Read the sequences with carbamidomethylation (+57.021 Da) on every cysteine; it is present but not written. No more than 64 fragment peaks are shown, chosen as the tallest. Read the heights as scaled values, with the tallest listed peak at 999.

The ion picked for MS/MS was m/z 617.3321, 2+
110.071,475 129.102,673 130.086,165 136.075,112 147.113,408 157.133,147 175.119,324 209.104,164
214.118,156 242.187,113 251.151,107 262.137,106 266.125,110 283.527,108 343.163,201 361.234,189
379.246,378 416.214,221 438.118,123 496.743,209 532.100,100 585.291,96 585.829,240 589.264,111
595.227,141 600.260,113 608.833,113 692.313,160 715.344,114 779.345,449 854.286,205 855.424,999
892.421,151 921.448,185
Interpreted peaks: 147.113: y1, 262.137: y2, 416.214: y4, 855.424: y8, 496.743: y9++, 242.187: b2, 379.246: b3, 129.102: y1-H2O, 130.086: y1-NH3, 361.234: b3-H2O, 251.151: int(LH), 343.163: int(DLN), 110.071: immonium H
Call: KLHPDLNPGDK
Chance of being right: 99%
PTMs: none | Molecular formula: C54H88N16O17 | Calculated mass: 1232.6513 Da | Precursor mass error: -1.4 ppm | Intensity explained: 55% | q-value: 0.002 | Neutral mass: 1232.650 Da | Order not shown by the fragments: K1-L2, P4-N7, P8-G9

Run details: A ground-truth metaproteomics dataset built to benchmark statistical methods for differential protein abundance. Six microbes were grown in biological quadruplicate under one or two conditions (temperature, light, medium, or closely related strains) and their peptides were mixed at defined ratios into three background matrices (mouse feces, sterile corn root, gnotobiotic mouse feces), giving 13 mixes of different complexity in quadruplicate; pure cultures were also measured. The proteins underwent trypsin digestion. Which instrument and fragmentation? Orbitrap Exploris 480 and HCD.